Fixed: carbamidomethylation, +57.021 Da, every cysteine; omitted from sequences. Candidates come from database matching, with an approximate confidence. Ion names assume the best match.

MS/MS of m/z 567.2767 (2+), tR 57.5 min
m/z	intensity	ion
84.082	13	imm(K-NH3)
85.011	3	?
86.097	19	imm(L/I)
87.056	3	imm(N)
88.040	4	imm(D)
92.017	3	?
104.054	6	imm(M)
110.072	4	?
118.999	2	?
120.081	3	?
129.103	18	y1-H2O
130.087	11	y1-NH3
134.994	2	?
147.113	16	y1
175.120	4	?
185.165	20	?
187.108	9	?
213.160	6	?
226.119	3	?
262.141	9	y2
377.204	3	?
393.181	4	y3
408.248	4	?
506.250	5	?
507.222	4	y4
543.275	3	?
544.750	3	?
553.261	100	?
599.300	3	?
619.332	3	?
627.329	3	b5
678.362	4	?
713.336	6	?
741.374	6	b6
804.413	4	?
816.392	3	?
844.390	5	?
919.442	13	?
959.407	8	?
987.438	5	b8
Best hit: M(+15.99)RD(-18.01)ILNMDK
Match confidence: highly likely, 85%
Lower-ranked matches: none in contention
Modifications: oxidation on M1 and dehydration on D3 | Calculated monoisotopic mass: 1132.5369 Da | Error: +1.7 ppm | Share of listed intensity explained: 35% | Cleavages seen: 4 of 8 | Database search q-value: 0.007 | Taxon: Mus musculus | Measured neutral mass: 1132.539 Da | Order not fixed by the main ion series: M1-L5

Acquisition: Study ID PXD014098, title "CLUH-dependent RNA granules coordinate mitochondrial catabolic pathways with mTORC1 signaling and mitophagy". The sample material stems from Mus musculus. Recorded for this sample: material: primary hepatocytes; genotype: liver-specific Cluh knockout. Proteolytic enzyme: trypsin. Recorded with HCD fragmentation (instrument: Q Exactive).